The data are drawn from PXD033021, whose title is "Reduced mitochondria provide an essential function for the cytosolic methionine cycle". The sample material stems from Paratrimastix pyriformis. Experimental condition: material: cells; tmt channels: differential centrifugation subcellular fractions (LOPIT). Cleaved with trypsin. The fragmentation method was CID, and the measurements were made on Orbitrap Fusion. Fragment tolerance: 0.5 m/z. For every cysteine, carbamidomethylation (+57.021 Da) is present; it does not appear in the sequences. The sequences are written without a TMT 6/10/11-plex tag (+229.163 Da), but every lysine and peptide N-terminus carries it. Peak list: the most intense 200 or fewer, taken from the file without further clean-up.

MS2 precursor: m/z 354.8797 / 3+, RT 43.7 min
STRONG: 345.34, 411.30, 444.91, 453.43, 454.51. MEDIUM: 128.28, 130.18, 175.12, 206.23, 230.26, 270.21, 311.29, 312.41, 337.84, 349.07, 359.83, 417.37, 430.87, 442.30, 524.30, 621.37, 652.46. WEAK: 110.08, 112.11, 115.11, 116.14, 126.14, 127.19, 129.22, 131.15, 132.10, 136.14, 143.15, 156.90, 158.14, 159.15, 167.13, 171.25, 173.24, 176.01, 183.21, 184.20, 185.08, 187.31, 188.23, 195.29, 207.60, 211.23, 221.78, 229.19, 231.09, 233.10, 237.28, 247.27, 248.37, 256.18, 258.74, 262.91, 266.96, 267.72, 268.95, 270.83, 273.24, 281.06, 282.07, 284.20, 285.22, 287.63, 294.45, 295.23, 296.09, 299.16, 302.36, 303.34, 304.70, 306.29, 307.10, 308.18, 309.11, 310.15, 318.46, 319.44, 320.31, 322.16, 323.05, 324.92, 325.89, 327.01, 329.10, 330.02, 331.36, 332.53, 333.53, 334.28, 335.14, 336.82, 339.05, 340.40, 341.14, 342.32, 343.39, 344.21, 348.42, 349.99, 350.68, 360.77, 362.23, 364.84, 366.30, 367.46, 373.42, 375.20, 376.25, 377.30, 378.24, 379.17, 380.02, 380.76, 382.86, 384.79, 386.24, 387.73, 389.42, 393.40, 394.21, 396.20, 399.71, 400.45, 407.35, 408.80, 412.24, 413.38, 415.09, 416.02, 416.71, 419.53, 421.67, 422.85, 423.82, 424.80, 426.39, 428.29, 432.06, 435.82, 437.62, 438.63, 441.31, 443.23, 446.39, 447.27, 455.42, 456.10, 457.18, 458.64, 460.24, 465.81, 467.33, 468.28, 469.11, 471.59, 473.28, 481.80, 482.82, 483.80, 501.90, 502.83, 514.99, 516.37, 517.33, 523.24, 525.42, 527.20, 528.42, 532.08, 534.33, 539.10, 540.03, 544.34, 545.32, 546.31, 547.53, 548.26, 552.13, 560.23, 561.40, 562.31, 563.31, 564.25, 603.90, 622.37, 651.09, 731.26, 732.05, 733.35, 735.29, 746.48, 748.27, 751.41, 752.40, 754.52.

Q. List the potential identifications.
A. DPPIVHR
Reliability: 99%

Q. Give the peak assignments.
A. y1 +R (175.12) | y3 +VH (411.30) | y4 +I (524.30) | y5 +P (621.37) | y5++ (311.29) | y6++ +P (359.83) | b1 +D (345.34) | b2 +P (442.30) | b3++ +P (270.21) | b4 +I (652.46) | b6++ +VH (444.91) | y1-NH3 (158.14) | p-H2O+++ (349.07) | y3 13C (412.24) | b2 13C (443.23) | y4 13C (525.42) | y5 13C (622.37)

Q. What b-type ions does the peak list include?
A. b1, b2, b3, b4 and b6.

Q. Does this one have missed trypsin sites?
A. Missed cleavages: none.

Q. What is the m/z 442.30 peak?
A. The ion b2 accounts for m/z 442.30: the first 2 residues (DP), charge 1+.